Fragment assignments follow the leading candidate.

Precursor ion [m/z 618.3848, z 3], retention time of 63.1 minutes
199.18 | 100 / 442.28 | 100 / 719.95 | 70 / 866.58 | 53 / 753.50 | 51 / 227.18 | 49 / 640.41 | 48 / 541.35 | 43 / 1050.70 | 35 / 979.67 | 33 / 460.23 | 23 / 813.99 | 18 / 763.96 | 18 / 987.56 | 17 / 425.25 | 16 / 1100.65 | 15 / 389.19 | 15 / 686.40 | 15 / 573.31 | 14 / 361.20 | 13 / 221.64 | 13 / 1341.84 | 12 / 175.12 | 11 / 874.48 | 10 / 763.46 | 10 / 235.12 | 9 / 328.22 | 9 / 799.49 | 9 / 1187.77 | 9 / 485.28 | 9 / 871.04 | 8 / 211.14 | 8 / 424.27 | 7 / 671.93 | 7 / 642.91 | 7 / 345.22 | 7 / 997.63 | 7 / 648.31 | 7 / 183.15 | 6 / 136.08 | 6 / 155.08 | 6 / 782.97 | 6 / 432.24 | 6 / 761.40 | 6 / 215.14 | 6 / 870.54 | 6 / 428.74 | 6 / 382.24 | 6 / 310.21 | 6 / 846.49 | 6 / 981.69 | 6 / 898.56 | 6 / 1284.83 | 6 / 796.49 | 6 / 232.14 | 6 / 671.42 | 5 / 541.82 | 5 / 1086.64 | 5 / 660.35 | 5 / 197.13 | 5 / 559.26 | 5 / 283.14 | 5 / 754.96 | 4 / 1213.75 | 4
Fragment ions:
* 175.12 = y(1) +R
* 232.14 = y(2) +G
* 345.22 = y(3) +L
* 442.28 = y(4) +P
* 221.64 = y(4) 2+
* 541.35 = y(5) +V
* 640.41 = y(6) +V
* 753.50 = y(7) +L
* 866.58 = y(8) +L
* 979.67 = y(9) +L
* 1050.70 = y(10) +A
* 1187.77 = y(11) +H
* 642.91 = y(12) 2+ +P
* 1341.84 = y(13) +G
* 671.42 = y(13) 2+
* 719.95 = y(14) 2+ +P
* 763.46 = y(15) 2+ +S
* 813.99 = y(16) 2+ +T
* 870.54 = y(17) 2+ +L
* 227.18 = b(2) +LL
* 328.22 = b(3) +T
* 874.48 = b(9)
* 987.56 = b(10) +L
* 1100.65 = b(11) +L
* 754.96 = b(15) 2+
* 424.27 = y(4)-H2O
* 425.25 = y(4)-NH3
* 310.21 = b(3)-H2O
* 428.74 = b(9)-H2O 2+
* 485.28 = b(10)-H2O 2+
* 541.82 = b(11)-H2O 2+
* 199.18 = a(2)
* 155.08 = int(PG)
* 183.15 = int(PL-CO)
* 197.13 = int(VP)
* 211.14 = int(PL)
* 215.14 = int(LT)
* 235.12 = int(PH)
* 389.19 = int(PGPH)
* 460.23 = int(PGPHA)
* 573.31 = int(PGPHAL)
* 671.93 = y(13) 2+ isotope
* 763.96 = y(15) 2+ isotope
* 871.04 = y(17) 2+ isotope
Candidates, best first:
- LLTSPGPHALLLVVPLGR - 99%
Modifications: none
Formula: C87H149N23O21
Calculated mass: 1852.1298 Da
Precursor mass error: +1.5 ppm
Cleavages seen: 17 of 17
Source protein: GTPase IMAP family member 4 (GIMAP4, Q9NUV9)
Protein positions: 108-125
Protein's organism: Homo sapiens
Residues the ladder does not order: none

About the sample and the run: The sample derives from Homo sapiens. Conditions of this sample: clinical group: histologically normal; time: adult; material: monocytes; extract: basic reversed-phase peptide fractionation; method: basic reversed-phase fractionation, LTQ Orbitrap Elite; fraction: 07. Fragmented by HCD.